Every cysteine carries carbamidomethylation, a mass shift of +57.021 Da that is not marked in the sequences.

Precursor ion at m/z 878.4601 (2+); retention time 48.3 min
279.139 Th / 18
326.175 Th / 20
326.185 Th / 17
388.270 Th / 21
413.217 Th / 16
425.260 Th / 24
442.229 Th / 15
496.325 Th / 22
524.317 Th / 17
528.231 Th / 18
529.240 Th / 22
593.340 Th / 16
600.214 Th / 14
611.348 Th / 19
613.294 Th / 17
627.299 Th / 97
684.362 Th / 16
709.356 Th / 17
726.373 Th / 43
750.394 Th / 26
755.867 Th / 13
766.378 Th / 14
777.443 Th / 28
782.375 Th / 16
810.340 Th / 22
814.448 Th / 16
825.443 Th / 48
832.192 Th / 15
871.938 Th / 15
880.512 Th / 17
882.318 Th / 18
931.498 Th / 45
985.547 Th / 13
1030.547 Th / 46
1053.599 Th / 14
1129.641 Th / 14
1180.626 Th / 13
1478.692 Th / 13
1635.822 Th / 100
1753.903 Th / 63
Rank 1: DSPLDVVVINDTGGVKQ
ID confidence: highly likely
Elemental formula: C75H126N20O28 | Calculated mass: 1754.9050 Da | Share of listed intensity explained: 37% | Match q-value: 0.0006 | Specificity: one end was not made by the enzyme | Order not fixed by the main ion series: D1-S2, P3-D5, I9-Q17
Interpreted peaks:
- y9, 931.498
- y10, 1030.547
- y11, 1129.641
- y15^2, 777.443
- b5, 528.231
- b6, 627.299
- b7, 726.373
- b8, 825.443
- PLD internal, 326.175
- PLDVV internal, 524.317

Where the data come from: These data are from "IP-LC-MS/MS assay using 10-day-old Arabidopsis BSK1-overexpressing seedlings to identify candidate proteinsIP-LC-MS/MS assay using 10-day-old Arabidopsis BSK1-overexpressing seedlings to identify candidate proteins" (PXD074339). Species of origin: Arabidopsis thaliana. Proteolytic enzyme: trypsin. Spectra from timsTOF Pro, fragmentation method CID.